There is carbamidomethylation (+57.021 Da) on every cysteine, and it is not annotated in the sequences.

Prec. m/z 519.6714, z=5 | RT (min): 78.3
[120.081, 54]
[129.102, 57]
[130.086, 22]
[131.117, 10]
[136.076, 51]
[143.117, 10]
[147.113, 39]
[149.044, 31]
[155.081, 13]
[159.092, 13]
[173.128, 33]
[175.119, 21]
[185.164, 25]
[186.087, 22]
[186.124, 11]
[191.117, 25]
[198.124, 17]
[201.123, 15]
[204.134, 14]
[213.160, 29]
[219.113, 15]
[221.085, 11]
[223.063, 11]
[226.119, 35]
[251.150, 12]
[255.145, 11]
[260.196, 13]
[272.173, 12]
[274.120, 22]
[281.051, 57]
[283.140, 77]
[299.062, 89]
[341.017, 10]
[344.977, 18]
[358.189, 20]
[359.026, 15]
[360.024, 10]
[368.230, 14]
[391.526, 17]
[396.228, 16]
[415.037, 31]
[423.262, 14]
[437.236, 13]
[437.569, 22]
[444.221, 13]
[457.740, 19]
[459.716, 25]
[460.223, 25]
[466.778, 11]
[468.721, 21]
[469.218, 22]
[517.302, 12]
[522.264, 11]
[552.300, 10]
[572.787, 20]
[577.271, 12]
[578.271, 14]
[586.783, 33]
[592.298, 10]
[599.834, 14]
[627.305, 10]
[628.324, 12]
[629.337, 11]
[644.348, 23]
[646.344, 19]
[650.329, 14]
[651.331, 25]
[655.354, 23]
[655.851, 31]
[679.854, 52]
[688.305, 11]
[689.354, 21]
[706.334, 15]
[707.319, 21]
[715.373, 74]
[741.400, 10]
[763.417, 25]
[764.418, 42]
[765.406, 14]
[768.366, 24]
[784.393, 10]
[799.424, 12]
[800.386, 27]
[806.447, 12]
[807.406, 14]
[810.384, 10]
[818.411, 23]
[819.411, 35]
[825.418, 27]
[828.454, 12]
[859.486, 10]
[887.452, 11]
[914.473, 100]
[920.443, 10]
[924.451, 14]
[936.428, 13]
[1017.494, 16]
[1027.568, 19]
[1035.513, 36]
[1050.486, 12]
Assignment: PQWGTHQTVHLPGQLPQHEYLK
Match probability: 0.98
Chemical formula: C119H176N34O32
Backbone bonds with an ion: 14 of 21
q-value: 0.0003
Protein: Pre-mRNA-processing-splicing factor 8 (PRPF8, Q6P2Q9)
Measured neutral mass: 2593.321 Da
Stretches of unproven order: P1-Q2, W3-G4, T5-H6, Q7-T8, P12-Q14, P16-Q17
Interpreted peaks: 129.102: y1-H2O; 130.086: y1-NH3; 136.076: imm Y; 147.113: y1; 159.092: imm W; 198.124: a2; 226.119: b2; 260.196: y2; 283.140: int. PGQ; 391.526: b10³⁺; 423.262: y3; 437.236: y11³⁺; 457.740: y7²⁺; 459.716: b8-H2O²⁺; 468.721: b8²⁺; 469.218: b4; 552.300: y4; 578.271: b10-NH3²⁺; 586.783: b10²⁺; 646.344: y11-H2O²⁺; 655.354: y11²⁺; 655.851: y11²⁺ iso1; 689.354: y5; 707.319: b6; 768.366: int. PQHEYL; 784.393: b14²⁺; 799.424: y6-H2O; 800.386: y6-NH3; 914.473: y7; 936.428: b8; 1017.494: b9-H2O; 1027.568: y8; 1035.513: b9

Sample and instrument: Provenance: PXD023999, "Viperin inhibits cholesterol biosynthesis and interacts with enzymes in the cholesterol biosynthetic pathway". The sample is from Homo sapiens. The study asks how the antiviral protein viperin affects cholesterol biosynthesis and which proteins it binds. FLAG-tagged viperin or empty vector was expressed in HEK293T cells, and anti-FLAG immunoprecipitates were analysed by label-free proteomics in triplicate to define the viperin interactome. The sample: strain: HEK293T; material: cells; genotype: 3x-FLAG-viperin overexpression; treatment: anti-FLAG pull-down; extract: anti-FLAG immunoprecipitation. The digest was prepared with trypsin. The mass spectrometer used was Orbitrap Fusion, with HCD as the fragmentation method.